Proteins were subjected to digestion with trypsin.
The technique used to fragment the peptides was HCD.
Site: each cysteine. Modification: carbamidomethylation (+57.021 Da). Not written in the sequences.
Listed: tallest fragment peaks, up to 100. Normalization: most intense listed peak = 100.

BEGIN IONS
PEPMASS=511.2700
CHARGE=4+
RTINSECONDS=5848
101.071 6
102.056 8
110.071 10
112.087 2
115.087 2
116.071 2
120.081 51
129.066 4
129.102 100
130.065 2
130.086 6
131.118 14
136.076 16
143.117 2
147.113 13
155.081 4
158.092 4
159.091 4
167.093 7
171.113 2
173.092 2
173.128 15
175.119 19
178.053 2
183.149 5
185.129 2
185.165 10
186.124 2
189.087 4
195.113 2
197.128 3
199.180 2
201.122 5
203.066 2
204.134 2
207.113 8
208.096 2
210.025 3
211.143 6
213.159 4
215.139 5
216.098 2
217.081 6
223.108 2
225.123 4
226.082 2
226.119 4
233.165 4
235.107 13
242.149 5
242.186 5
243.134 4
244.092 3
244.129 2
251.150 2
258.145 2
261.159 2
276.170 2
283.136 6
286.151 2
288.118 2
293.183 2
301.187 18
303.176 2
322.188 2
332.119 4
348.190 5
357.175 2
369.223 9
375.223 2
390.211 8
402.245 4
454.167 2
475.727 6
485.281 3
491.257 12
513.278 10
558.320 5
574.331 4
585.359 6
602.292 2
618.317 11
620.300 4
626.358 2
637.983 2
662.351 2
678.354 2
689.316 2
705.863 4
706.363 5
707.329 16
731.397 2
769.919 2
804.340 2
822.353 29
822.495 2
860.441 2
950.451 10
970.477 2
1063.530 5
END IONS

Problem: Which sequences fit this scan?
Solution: LQDFKSFLLKDSETSQR [99%]

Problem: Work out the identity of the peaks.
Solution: 175.119 -> y1 | 303.176 -> y2 | 390.211 -> y3 | 491.257 -> y4 | 620.300 -> y5 | 707.329 -> y6 | 822.353 -> y7 | 950.451 -> y8 | 475.727 -> y8²⁺ | 1063.530 -> y9 | 662.351 -> y11²⁺ | 705.863 -> y12²⁺ | 769.919 -> y13²⁺ | 242.149 -> b2 | 357.175 -> b3 | 158.092 -> y1-NH3 | 286.151 -> y2-NH3 | 602.292 -> y5-H2O | 689.316 -> y6-H2O | 804.340 -> y7-H2O | 225.123 -> b2-NH3 | 348.190 -> int. SFL | 101.071 -> imm(Q) | 102.056 -> imm(E) | 112.087 -> imm(R-NH3) | 120.081 -> imm(F) | 706.363 -> y12²⁺+i

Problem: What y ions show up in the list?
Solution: y1, y2, y3, y4, y5, y6, y7, y8, y9, y11, y12 and y13.